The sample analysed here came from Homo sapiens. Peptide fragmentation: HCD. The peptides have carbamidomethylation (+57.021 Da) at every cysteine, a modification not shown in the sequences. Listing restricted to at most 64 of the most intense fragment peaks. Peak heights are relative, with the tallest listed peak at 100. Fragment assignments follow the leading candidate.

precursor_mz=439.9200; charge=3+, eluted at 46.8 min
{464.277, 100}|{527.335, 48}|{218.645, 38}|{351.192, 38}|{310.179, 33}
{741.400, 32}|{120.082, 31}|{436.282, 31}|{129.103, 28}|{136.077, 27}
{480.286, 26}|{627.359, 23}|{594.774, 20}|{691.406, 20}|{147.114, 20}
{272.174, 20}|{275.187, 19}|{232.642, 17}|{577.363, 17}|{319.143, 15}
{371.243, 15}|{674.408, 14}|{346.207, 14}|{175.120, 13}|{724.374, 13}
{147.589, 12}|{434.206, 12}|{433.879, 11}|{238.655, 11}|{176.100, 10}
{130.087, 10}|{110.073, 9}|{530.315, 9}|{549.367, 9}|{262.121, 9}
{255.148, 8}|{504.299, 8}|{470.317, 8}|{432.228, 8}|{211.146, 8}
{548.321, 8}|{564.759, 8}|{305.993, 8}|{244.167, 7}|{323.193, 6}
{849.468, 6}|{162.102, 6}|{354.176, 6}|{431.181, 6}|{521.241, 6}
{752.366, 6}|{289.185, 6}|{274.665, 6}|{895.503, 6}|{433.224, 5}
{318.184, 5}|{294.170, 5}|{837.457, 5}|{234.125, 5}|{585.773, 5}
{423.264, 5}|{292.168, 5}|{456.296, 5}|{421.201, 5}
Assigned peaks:
110.073 → Imm-H
120.082 → Imm-F
129.103 → y1-H2O
130.087 → y1-NH3
136.077 → Imm-Y
147.114 → y1
147.589 → b2^2
176.100 → b3^2
232.642 → b4^2
234.125 → internal NF-CO
262.121 → internal NF
289.185 → b5^2
292.168 → y2-H2O
294.170 → b2
310.179 → y2
318.184 → internal FGI
319.143 → internal NFG
323.193 → a3
346.207 → b6^2
351.192 → b3
423.264 → y3
432.228 → internal INFG
436.282 → a4
464.277 → b4
480.286 → y4
549.367 → a5
577.363 → b5
627.359 → y5
691.406 → b6
724.374 → y6-NH3
741.400 → y6
837.457 → y7-NH3
895.503 → b8
Ranked matches:
1. RHGLINFGIYK (strong)
Modifications: none
Elemental formula: C62H96N18O14
Theoretical neutral mass: 1316.7353 Da
Mass error: +2.1 ppm
Matched intensity: 63%
Bonds covered: 9 of 10
From protein: Lysine-specific histone demethylase 1A (KDM1A, O60341)
Protein positions: 258-268
Order not shown by the fragments: R1-H2